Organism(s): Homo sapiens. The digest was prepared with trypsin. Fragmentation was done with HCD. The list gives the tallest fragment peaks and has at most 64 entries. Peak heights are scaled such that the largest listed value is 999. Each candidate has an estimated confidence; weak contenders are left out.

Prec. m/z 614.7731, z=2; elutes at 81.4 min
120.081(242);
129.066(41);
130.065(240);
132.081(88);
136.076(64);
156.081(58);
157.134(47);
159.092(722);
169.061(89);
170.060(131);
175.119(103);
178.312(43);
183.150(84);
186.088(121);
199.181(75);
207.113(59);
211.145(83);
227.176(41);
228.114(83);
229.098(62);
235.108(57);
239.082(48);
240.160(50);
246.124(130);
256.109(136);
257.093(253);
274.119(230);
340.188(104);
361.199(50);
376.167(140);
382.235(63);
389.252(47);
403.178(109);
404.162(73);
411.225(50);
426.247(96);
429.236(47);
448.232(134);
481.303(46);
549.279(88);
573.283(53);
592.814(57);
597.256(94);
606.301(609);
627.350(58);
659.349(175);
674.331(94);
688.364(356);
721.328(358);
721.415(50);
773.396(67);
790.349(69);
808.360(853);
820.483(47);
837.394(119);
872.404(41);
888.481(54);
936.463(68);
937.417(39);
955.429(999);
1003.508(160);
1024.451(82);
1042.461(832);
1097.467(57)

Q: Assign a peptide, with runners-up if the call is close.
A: WSFSN[Deamidated]GTSWR
Certainty: 99%

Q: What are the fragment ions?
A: 120.081 (imm(F)); 159.092 (imm(W)); 175.119 (y1); 207.113 (internal-SF-CO); 235.108 (internal-SF); 246.124 (a2); 256.109 (b2-H2O); 274.119 (b2); 361.199 (y2); 403.178 (b3-H2O); 448.232 (y3); 549.279 (y4); 606.301 (y5); 721.328 (y6); 790.349 (y7-H2O); 808.360 (y7); 937.417 (y8-H2O); 955.429 (y8); 1024.451 (y9-H2O); 1042.461 (y9)

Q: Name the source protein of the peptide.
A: Sialidase-1 (NEU1, Q99519), residues 348 to 357.

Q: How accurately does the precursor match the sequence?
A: The theoretical m/z is 614.7727, which gives an error of +0.6 ppm.